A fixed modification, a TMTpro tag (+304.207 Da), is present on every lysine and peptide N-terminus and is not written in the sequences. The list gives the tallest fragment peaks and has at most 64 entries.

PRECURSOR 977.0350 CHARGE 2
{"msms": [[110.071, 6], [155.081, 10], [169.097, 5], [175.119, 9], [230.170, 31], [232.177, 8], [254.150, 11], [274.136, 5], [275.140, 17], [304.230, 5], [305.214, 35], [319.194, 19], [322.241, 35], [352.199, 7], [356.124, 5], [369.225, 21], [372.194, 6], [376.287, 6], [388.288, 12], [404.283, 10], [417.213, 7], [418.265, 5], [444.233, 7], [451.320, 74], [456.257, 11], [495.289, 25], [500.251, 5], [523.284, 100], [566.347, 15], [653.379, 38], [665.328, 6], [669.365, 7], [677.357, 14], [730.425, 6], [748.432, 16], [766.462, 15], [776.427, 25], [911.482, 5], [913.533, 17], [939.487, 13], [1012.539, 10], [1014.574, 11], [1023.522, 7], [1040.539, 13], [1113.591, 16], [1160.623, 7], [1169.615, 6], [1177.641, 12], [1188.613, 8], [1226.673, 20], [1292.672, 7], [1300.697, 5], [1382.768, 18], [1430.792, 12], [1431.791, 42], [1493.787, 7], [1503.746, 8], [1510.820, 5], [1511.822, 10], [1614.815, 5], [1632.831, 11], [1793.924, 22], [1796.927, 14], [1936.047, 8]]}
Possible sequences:
1) W(+31.99)PGVYTFLSDK (confidence 90%)
Modifications: dioxidation on W1 | Molecular formula: C80[13C]14H139N15[15N]4O25 | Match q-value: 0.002 | From protein: Granzyme A (Gzma, P11032) | Location: 237-247 | Precursor neutral mass: 1952.055 Da | Stretches of unproven order: P2-G3
Interpreted peaks: 155.081 (int(PG)), 254.150 (int(PGV)), 305.214 (whole tag), 417.213 (int(PGVY)), 451.320 (y1), 495.289 (a1), 523.284 (b1), 566.347 (y2), 653.379 (y3), 665.328 (int(PGVYTF)), 677.357 (b3), 748.432 (a4), 766.462 (y4), 776.427 (b4), 913.533 (y5), 939.487 (b5), 1012.539 (a6), 1014.574 (y6), 1040.539 (b6), 1160.623 (y7-17), 1177.641 (y7), 1300.697 (b8), 1430.792 (y10)

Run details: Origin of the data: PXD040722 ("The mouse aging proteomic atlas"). The material is from Mus musculus. Recorded for this sample: strain: C57BL/6J; genotype: wild type; mixed in run: ages 6, 15, 24 and 30 months. enzyme=trypsin. The instrument used was Orbitrap Fusion Lumos.